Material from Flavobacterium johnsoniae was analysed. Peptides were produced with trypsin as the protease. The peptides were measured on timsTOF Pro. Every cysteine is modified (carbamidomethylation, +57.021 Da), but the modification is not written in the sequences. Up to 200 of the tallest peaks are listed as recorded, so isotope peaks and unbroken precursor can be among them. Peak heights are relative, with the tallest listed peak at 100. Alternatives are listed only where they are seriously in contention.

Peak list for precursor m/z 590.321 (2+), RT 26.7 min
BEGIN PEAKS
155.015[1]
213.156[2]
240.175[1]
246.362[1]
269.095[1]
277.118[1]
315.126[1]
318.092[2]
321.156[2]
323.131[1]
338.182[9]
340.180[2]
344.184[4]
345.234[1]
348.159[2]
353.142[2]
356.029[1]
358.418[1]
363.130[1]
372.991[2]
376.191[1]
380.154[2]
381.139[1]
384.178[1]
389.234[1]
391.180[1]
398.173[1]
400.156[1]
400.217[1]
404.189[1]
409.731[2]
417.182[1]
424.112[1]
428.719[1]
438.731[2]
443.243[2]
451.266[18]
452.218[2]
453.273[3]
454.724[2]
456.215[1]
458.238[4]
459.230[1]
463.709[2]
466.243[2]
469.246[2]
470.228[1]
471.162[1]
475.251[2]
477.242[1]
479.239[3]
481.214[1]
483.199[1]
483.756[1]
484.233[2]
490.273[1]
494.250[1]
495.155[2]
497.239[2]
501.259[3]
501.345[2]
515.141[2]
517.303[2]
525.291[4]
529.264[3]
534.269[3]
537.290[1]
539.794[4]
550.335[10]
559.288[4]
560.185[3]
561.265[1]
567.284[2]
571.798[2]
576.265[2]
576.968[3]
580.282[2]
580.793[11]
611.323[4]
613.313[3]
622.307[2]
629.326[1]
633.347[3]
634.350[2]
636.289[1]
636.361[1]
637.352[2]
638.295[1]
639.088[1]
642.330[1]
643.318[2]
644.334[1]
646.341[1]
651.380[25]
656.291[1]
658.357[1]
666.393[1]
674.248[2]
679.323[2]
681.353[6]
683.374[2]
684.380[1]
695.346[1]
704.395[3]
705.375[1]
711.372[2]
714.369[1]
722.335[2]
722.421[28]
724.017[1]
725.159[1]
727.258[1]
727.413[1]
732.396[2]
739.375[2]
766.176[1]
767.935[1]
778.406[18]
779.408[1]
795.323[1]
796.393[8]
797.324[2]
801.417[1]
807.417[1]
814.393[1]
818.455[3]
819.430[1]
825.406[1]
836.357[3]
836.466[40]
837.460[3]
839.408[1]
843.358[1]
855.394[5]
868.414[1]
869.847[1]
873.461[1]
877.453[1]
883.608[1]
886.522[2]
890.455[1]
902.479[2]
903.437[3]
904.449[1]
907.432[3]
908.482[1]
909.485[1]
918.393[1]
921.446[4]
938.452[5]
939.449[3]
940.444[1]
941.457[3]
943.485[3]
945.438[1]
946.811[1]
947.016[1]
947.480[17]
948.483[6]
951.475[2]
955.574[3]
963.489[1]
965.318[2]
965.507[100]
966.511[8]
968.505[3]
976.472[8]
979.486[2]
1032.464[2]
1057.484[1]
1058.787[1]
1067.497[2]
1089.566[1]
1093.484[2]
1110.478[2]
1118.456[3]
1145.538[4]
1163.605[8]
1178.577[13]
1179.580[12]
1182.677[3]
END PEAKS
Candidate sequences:
  TIENATVIYR (prob. 99%)
Chemical formula: C52H86N14O17 | Monoisotopic mass: 1178.6295 Da | Intensity explained: 46% | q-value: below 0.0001 | Stretches of unproven order: Y9-R10
Peak assignments: 321.16 y2-NH3; 338.18 y2; 344.18 b3; 409.73 y7-H2O(2+); 451.27 y3; 529.26 b5; 539.79 y9(2+); 550.34 y4; 651.38 y5; 711.37 b7-H2O; 722.42 y6; 818.46 y7-H2O; 819.43 y7-NH3; 836.47 y7; 947.48 y8-H2O; 948.48 y8-H2O isotope; 965.51 y8; 966.51 y8 isotope
Another precursor seems to contribute: GDVIGYVGSTGR, 2+, precursor 590.80. Ions: 477.24 y5; 739.38 y7; 796.39 y8; 909.49 y9